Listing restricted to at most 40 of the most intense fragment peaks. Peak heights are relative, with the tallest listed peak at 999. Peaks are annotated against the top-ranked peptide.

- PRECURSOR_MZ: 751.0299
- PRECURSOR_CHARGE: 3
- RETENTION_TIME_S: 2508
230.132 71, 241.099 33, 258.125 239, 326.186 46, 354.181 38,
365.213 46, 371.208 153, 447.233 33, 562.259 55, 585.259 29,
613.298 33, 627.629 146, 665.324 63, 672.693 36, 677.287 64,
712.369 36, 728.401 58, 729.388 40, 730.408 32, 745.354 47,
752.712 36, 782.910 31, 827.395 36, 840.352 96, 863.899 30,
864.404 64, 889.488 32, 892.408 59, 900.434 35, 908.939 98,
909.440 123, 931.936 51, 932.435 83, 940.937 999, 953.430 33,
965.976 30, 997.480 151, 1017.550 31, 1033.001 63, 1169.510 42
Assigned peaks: 230.132 (a2) | 258.125 (b2) | 371.208 (b3) | 447.233 (y3) | 562.259 (y4) | 585.259 (y9++) | 613.298 (int. PGPLTM[+15.9949]) | 627.629 (y16+++) | 665.324 (y17+++) | 677.287 (y5) | 745.354 (parent-NH3+++) | 840.352 (y6) | 863.899 (y14++) | 892.408 (y15++) | 908.939 (y16-CH4SO++) | 909.440 (y16-CH4SO++ M+1) | 931.936 (y16-H2O++) | 932.435 (y16-NH3++) | 940.937 (y16++) | 953.430 (y7) | 997.480 (y17++) | 1033.001 (y18++) | 1169.510 (y9)
First choice: WALPGPLTM[+15.9949]VDTLYDDHYK
Conf.: almost certain, 99%
Also possible: -
Molecular formula: C104H151N23O31S
Precursor error: +0.5 ppm
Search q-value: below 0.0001
Precursor neutral mass: 2250.068 Da
Order not shown by the fragments: P6-V10, D11-T12, H17-K19

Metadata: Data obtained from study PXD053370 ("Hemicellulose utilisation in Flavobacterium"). Sample from Flavobacterium sp. F52. Sample details: material: whole cells; medium: minimal A medium with glucose. Peptides were generated by digestion with trypsin. Instrument for these spectra: Orbitrap Fusion.